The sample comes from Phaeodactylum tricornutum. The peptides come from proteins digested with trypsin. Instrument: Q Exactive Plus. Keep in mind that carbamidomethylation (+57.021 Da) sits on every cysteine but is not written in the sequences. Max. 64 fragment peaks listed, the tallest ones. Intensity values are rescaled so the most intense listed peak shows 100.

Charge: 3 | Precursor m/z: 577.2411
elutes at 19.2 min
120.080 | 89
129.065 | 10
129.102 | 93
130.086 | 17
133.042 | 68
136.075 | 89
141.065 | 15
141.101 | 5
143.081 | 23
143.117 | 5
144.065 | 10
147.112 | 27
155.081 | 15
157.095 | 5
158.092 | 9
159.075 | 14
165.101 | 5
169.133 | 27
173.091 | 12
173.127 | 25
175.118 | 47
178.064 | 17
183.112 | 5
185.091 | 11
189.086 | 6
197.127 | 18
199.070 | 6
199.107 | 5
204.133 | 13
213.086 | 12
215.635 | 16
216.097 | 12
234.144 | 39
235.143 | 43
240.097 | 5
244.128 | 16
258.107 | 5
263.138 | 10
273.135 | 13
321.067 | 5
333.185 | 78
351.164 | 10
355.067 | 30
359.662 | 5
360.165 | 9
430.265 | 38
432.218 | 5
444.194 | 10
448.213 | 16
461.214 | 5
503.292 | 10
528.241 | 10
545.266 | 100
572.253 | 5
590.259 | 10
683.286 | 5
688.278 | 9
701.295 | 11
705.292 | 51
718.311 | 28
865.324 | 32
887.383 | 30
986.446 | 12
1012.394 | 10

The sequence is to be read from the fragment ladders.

A neutral mass of 1728.701 Da follows from the precursor at m/z 577.2411 with charge 3+.

y series | from C-terminus | start H2O + H+ (19.018):
y1 175.118: +156.100 = R
y3 333.185: +158.067 = a gap that fits A + S, or G + T (order open)
y4 448.213: +115.028 = D
y5 545.266: +97.053 = P
y6 705.292: +160.026 = C(+57.02)
y7 865.324: +160.032 = C(+57.02)
y8 1012.394: +147.070 = F
Final y -> MH+: 717.31 = a stretch that the mass alone does not identify

b-ion ladder, read starting at the N-terminus, from a single proton (1.007):
b(n) 360.165: +359.158 = a stretch that the mass alone does not identify
b(n) 461.214: +101.049 = T
b(n) 590.259: +129.045 = E
b(n) 718.311: +128.052 = Q

So far the sequence reads [359.158 Da]TEQFCCPD[158.067 Da]R, with masses in place of the unread parts.

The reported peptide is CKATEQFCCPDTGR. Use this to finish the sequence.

C(cam)KA weighs 359.163, for the gap of 359.158.
TG weighs 158.069, for the gap of 158.067.
Its calculated mass is 1728.702 Da, and the precursor gives 1728.701.

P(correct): 98%
Fragment ions:
120.080  imm F
133.042  a1
141.065  internal TG-H2O
155.081  internal AT-H2O
158.092  y1-NH3
159.075  internal TG
173.091  internal AT
175.118  y1
185.091  internal PD-CO
213.086  internal PD
216.097  y4-NH3²⁺
240.097  internal EQ-H2O
258.107  internal EQ
273.135  y5²⁺
321.067  internal CC
333.185  y3
359.662  b6²⁺
360.165  b3
444.194  b4-NH3
448.213  y4
461.214  b4
528.241  y5-NH3
545.266  y5
572.253  b5-H2O
590.259  b5
688.278  y6-NH3
701.295  b6-NH3
705.292  y6
718.311  b6
865.324  y7
1012.394  y8